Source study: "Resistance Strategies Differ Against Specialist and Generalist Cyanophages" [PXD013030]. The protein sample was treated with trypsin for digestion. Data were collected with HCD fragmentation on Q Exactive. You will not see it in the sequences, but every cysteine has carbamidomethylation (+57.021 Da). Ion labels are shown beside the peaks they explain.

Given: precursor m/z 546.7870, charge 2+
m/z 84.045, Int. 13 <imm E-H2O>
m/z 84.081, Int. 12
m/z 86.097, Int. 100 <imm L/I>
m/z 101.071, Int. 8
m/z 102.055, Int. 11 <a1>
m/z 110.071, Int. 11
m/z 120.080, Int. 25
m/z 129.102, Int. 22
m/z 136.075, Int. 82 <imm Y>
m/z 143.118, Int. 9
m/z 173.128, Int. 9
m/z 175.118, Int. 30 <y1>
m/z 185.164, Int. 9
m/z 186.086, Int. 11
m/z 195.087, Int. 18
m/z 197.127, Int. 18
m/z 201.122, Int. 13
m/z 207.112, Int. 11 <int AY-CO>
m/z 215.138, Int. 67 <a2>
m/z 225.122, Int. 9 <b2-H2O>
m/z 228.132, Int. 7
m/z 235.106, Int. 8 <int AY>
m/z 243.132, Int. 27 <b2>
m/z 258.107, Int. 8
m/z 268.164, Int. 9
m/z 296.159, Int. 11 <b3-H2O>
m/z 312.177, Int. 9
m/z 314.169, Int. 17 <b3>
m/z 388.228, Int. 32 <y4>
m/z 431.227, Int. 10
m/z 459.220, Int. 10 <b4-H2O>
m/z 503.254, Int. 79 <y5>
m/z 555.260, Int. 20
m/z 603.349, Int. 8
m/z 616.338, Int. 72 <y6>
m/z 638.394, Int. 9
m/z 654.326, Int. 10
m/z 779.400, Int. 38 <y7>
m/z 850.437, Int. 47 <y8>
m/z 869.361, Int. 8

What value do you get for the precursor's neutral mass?
The m/z less the proton mass (1.00728), all multiplied by 2, is 1091.559 Da.

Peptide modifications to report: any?
Yes: deamidation on N6.

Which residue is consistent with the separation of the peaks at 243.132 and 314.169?
Difference 71.037, in line with alanine (A) (residue mass 71.037).

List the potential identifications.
{"ELAYLN[Deamidated]GGVR": "almost certain"}

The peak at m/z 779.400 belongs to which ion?
For m/z 779.400, the assignment is y7: the last 7 residues (YLNGGVR), charge 1+.